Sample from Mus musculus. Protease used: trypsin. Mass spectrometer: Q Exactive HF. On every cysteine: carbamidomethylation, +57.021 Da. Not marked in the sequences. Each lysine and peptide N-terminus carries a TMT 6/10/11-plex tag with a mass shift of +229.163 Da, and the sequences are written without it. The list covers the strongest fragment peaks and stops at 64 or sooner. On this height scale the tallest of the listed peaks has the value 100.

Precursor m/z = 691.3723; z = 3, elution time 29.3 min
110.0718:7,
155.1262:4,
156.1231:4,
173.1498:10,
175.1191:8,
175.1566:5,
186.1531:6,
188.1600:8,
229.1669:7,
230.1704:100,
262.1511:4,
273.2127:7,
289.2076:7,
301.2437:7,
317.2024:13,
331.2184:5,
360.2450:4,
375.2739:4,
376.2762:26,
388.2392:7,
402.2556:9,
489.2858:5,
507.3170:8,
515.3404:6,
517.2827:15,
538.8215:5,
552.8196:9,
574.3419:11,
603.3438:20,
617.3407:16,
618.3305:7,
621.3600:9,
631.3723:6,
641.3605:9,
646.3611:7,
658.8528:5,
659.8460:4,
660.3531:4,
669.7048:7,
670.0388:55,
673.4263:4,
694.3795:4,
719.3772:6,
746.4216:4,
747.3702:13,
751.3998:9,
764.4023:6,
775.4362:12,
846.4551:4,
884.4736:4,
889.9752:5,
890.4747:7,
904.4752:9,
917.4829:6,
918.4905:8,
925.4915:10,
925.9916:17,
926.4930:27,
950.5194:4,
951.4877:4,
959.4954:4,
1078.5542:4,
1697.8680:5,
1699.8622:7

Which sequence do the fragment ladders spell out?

Neutral precursor mass: 2071.095 Da, from m/z 691.3723 at charge 3+.

y-ion ladder, read starting at the C-terminus, from H2O plus a proton (19.018):
y1 376.2762: +357.2584 = K(+229.16)
y2 507.3170: +131.0408 = M
y3 621.3600: +114.0430 = N
Remainder from the last y ion to MH+: 1450.74 = a gap, not read here

b series (read from the N-terminus; start 1.007, a proton):
b1 317.2024: +316.1951 = S with the terminal +229.16
b2 388.2392: +71.0368 = A
b3 517.2827: +129.0435 = E
b4 618.3305: +101.0478 = T
b5 747.3702: +129.0397 = E

From b 747.3702, y 621.3600 and the neutral mass: 704.38 = a gap, not read here

These singly charged ions give only part of the sequence: SAETE[704.38]NMK.

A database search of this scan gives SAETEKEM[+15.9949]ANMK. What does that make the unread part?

K[+229.1629]EM[+15.9949]A accounts for the 704.38 gap (calc. 704.373).
Its calculated mass is 2071.090 Da, and the precursor gives 2071.095.

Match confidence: very high, 99%
Peak annotations: 230.17: intact tag, 670.04: parent-64(3+), 376.28: y_1, 617.34: b_7(2+), 517.28: b_3, 317.20: b_1, 747.37: b_5, 775.44: y_5-64, 904.48: y_6-64, 621.36: y_3, 552.82: b_6(2+), 507.32: y_2, 388.24: b_2, 618.33: b_4, 289.21: a_1, 719.38: y_8-17(2+), 489.29: a_3, 360.25: a_2